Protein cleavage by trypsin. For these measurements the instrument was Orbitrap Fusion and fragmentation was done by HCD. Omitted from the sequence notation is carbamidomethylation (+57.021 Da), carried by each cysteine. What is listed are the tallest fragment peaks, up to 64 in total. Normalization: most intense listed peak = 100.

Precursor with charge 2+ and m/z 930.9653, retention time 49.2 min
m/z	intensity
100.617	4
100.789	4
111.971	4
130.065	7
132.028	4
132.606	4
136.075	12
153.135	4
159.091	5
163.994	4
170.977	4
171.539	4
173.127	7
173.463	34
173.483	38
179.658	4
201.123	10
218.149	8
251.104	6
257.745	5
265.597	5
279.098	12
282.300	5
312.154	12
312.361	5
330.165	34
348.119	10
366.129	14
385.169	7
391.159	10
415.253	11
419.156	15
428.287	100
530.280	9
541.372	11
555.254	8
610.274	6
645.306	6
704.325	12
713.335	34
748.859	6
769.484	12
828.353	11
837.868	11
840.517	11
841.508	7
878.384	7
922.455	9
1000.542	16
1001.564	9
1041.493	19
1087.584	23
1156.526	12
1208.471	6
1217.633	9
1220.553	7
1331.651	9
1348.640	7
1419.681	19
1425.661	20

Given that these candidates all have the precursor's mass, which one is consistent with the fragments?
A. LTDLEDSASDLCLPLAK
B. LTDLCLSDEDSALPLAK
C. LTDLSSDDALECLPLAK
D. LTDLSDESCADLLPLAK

D, peptide LTDLSDESCADLLPLAK.

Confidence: 0.99
Marked peaks: 201.123 y2-NH3; 218.149 y2; 312.154 b3-H2O; 330.165 b3; 428.287 y4; 530.280 b5; 541.372 y5; 645.306 b6; 769.484 y7; 840.517 y8; 922.455 prec-NH3++; 1000.542 y9; 1087.584 y10; 1331.651 y12